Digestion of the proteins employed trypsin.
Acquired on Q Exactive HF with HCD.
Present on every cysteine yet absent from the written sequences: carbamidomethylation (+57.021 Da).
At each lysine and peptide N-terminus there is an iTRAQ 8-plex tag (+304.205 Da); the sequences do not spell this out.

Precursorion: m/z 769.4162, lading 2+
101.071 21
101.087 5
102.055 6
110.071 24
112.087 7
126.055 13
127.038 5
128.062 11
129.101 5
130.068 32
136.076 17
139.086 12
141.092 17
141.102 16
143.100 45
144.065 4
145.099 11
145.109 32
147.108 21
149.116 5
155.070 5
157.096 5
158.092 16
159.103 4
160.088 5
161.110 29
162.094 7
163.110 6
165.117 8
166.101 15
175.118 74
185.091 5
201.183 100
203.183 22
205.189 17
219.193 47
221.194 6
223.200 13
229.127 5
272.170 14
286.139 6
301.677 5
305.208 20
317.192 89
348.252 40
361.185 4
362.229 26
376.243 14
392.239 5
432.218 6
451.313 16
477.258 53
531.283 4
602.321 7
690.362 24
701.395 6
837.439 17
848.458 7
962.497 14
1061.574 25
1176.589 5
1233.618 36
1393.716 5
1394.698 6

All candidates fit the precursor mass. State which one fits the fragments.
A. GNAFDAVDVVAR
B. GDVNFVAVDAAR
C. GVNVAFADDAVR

Final answer: B, GDVNFVAVDAAR. Matching b and y ions: 3 for A, 14 for B and 3 for C.

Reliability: 99%
Peak assignments: 175.118 = y1, 317.192 = y3, 432.218 = y4, 531.283 = y5, 602.321 = y6, 701.395 = y7, 848.458 = y8, 962.497 = y9, 1061.574 = y10, 1176.589 = y11, 362.229 = b1, 477.258 = b2, 690.362 = b4, 837.439 = b5, 158.092 = y1-NH3, 229.127 = y2-NH3, 286.139 = internal AVD, 361.185 = internal VNF, 112.087 = R-NH3 immonium, 305.208 = intact tag